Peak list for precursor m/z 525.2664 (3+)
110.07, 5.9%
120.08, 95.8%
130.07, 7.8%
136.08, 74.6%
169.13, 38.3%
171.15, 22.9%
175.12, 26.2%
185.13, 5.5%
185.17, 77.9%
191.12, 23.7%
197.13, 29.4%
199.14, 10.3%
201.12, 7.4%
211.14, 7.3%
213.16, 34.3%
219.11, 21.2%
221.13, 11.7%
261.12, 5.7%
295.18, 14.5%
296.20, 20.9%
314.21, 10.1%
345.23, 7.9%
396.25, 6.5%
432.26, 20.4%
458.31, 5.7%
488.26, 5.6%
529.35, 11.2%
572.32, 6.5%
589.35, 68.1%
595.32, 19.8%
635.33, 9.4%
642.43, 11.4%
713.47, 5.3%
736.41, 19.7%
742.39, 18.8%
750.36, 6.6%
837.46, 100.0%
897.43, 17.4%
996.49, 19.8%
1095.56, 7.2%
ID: FAYPVVFDFHGFK (confidence 99%)
Chemical formula: C81H104N16O17; Monoisotopic mass: 1572.7765 Da; Precursor error: +0.5 ppm; Cleavages seen: 7 of 12; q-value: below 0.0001; Protein: Esterase/lipase/thioesterase (FRAAL1962, Q0RPC1); Residues: 81-93; Order taken from the database: F1-A2, Y3-P4, H10-K13
Fragment annotation:
* 110.07 = Imm-H
* 120.08 = Imm-F
* 136.08 = Imm-Y
* 191.12 = a2+
* 219.11 = b2+
* 296.20 = int. PVV
* 488.26 = y4+
* 635.33 = y5+
* 750.36 = y6+
* 897.43 = y7+
* 996.49 = y8+
* 1095.56 = y9+
Probable second peptide in the scan: VITFPGFLR, charge 2, m/z 525.31; its peaks: y1+ 175.12, b2+ 213.16, b3+ 314.21, y5+ 589.35, y6+ 736.41, y7+ 837.46

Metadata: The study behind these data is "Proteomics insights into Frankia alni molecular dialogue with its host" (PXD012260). The sample is from Frankia alni ACN14a. Conditions of this sample: strain: ACN14a. Digested with trypsin. Recorded on Q Exactive.